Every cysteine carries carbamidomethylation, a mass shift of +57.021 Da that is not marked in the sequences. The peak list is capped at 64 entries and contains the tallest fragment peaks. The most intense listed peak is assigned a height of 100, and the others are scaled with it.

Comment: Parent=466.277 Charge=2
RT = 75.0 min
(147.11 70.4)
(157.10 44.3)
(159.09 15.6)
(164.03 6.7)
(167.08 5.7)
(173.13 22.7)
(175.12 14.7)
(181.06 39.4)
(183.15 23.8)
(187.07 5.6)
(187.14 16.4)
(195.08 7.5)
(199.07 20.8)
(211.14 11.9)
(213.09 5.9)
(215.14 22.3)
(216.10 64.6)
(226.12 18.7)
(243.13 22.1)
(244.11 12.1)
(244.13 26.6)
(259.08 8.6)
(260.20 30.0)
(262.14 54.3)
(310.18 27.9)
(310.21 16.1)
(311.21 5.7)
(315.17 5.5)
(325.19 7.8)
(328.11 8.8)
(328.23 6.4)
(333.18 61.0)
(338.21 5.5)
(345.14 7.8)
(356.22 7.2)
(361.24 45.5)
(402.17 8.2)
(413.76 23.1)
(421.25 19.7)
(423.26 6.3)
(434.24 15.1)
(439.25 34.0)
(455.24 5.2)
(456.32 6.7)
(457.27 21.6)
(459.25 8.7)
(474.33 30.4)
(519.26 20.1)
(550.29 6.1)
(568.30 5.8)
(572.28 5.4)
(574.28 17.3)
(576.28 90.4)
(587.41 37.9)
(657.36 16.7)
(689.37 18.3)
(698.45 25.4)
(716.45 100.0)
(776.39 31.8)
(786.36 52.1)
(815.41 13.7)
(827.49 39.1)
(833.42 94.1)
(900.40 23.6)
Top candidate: SQELLTIK - 0.99
Modifications: none
Chemical formula: C41H74N10O14
Calculated mass: 930.5386 Da
Bond coverage: 6 of 7
Precursor neutral mass: 930.539 Da
Marked peaks: 147.11 is y1 +K, 260.20 is y2 +I, 361.24 is y3 +T, 474.33 is y4 +L, 587.41 is y5 +L, 716.45 is y6 +E, 216.10 is b2 +SQ, 345.14 is b3 +E, 456.32 is y4-H2O, 698.45 is y6-H2O, 827.49 is y7-NH3, 413.76 is y7-H2O++, 199.07 is b2-NH3, 328.11 is b3-NH3, 457.27 is precursor-H2O++, 310.21 is LLT-H2O internal, 328.23 is LLT internal, 338.21 is ELL-H2O internal, 356.22 is ELL internal
Probable second peptide in the scan: VGEPLNPDDFHR, 3+, precursor 465.89. Ions: 157.10 is b2, 175.12 is y1, 459.25 is y3, 574.28 is y4, 786.36 is y6, 900.40 is y7

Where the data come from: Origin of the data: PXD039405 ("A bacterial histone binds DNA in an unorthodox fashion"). Recorded for this sample: organism: Bdellovibrio bacteriovorus; material: cells; extract: whole cell extract; method: Q Exactive, HCD, 120 min gradient. The protein sample was treated with trypsin for digestion. The spectra were recorded with HCD fragmentation.